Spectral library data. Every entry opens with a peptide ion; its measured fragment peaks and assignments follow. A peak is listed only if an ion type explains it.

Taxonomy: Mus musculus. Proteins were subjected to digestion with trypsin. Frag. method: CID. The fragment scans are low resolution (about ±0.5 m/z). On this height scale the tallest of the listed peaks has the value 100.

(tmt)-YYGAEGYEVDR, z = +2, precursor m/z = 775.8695
365.27	26	a1
389.20	46	y3
393.16	100	b1
394.29	22	b1 13C
556.31	31	b2
738.32	85	y6
813.33	96	b5
870.26	34	b6
995.38	43	y9
1158.36	57	y10
Est. probability: 99%

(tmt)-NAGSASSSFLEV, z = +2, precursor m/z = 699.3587
247.06	8	y2
576.18	100	y5-H2O
594.13	7	y5
630.08	17	b5
664.14	42	y6-NH3
681.17	25	y6
682.18	9	y6 13C
690.28	79	parent-H2O^2+
717.17	11	b6
804.17	14	b7
891.24	14	b8
1038.23	32	b9
1151.32	51	b10
1152.43	10	b10 13C
Est. probability: 99%

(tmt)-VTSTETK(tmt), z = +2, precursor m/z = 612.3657
301.15	22	a1
329.17	44	b1
376.19	16	y1
430.25	23	b2
431.16	2	b2 13C
477.09	50	y2
477.94	8	y2 13C
489.17	2	a3
499.15	2	b3-H2O
517.17	13	b3
603.23	73	parent-H2O^2+
606.27	15	y3
618.13	6	b4
619.18	2	b4 13C
689.21	2	y4-H2O
707.18	18	y4
708.30	2	y4 13C
747.31	49	b5
794.15	30	y5
795.20	5	y5 13C
848.33	10	b6
895.24	100	y6
896.29	12	y6 13C
Est. probability: 99%

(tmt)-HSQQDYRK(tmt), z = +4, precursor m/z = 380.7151
348.31	100	y3^2+
355.75	2	b4^2+
367.15	4	b1
376.22	2	y1
404.48	14	b5-H2O^2+
413.30	72	b5^2+
469.84	4	y5^2+
Est. probability: 99%

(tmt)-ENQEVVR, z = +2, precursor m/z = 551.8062
158.11	3	y1-NH3
175.16	20	y1
257.19	11	y2-NH3
274.28	5	y2
331.24	5	a1
356.21	8	y3-NH3
359.24	16	b1
373.23	39	y3
374.25	3	y3 13C
473.22	9	b2
543.11	100	parent-H2O^2+
573.19	2	a3
601.21	13	b3
630.29	7	y5
702.29	9	a4
727.39	8	y6-NH3
730.25	73	b4
731.16	11	b4 13C
744.26	26	y6
745.29	5	y6 13C
801.33	14	a5
829.47	69	b5
911.34	2	b6-NH3
928.37	64	b6
929.41	14	b6 13C
Est. probability: 99%